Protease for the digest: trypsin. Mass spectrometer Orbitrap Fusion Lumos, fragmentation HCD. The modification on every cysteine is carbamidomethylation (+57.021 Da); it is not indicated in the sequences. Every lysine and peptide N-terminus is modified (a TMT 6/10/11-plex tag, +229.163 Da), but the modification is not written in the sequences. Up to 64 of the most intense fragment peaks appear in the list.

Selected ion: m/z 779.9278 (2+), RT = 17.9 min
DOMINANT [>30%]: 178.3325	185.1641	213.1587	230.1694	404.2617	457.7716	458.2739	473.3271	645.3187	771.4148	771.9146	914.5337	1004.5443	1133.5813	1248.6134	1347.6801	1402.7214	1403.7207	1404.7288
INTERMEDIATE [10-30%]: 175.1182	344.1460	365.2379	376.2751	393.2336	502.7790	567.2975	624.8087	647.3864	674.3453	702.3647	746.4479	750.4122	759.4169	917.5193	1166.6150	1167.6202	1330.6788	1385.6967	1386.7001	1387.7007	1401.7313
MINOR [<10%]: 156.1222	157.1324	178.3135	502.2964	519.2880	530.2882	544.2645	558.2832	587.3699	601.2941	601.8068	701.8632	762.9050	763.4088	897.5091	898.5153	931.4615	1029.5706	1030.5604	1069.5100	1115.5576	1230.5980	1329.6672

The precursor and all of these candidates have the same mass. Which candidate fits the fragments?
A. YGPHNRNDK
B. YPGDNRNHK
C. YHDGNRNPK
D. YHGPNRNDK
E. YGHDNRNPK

Final answer: C, YHDGNRNPK. Match counts for b and y ions: 3 for A, 4 for B, 10 for C, 5 for D and 5 for E.

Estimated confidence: very high, 99%
Marked peaks: 230.1694 [intact tag] | 365.2379 [a1] | 376.2751 [y1] | 393.2336 [b1] | 457.7716 [y6 2+] | 458.2739 [y6 2+ 13C] | 473.3271 [y2] | 502.2964 [a2] | 530.2882 [b2] | 587.3699 [y3] | 645.3187 [b3] | 771.4148 [parent-NH3 2+] | 897.5091 [y6-NH3] | 898.5153 [y6-NH3 13C] | 914.5337 [y6] | 1029.5706 [y7] | 1166.6150 [y8] | 1167.6202 [y8 13C]